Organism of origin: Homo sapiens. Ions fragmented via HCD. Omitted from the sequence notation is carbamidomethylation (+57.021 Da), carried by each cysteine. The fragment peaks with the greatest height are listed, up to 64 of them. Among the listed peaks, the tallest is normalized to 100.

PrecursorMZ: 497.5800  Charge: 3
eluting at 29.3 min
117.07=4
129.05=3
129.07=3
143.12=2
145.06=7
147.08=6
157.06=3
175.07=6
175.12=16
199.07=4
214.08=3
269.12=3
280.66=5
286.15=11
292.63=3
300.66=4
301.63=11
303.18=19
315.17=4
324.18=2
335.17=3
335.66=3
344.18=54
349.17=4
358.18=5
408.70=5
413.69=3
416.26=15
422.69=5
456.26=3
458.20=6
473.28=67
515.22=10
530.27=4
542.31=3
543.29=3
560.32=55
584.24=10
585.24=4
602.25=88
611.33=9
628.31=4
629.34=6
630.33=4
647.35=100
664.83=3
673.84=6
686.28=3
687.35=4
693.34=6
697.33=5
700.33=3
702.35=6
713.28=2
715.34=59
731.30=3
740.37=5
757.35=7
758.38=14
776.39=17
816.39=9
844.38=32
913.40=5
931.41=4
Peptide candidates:
#1 SGGREDLESSGLQR | secure, 99%
Precursor error: +4.1 ppm
Protein: Jupiter microtubule associated homolog 1 (JPT1, Q9UK76)
Residues: 71-84
Order not shown by the fragments: G3-R4, E5-D6
Annotation: y6 = 647.35; b6 = 602.25; y4 = 473.28; b7 = 715.34; y5 = 560.32; b8 = 844.38; y2 = 303.18; y7 = 776.39; y1 = 175.12; y3 = 416.26; y7-18 = 758.38; b6^2+ = 301.63; y2-17 = 286.15; b6-18 = 584.24; a8 = 816.39; b2 = 145.06; y13-18^2+ = 693.34; y12^2+ = 673.84; SS-28 internal = 147.08; y6-18 = 629.34; y13^2+ = 702.35; GRED internal = 458.20; SS internal = 175.07; b9-18 = 913.40; y5^2+ = 280.66; b4 = 358.18; b8^2+ = 422.69; b7-18 = 697.33; b9 = 931.41; y6-17 = 630.33; b7-18^2+ = 349.17; y6-18^2+ = 315.17; a2 = 117.07; y5-17 = 543.29; SS-18 internal = 157.06; b8-18^2+ = 413.69; y5-18 = 542.31; y12-18^2+ = 664.83; b6-18^2+ = 292.63; y6^2+ = 324.18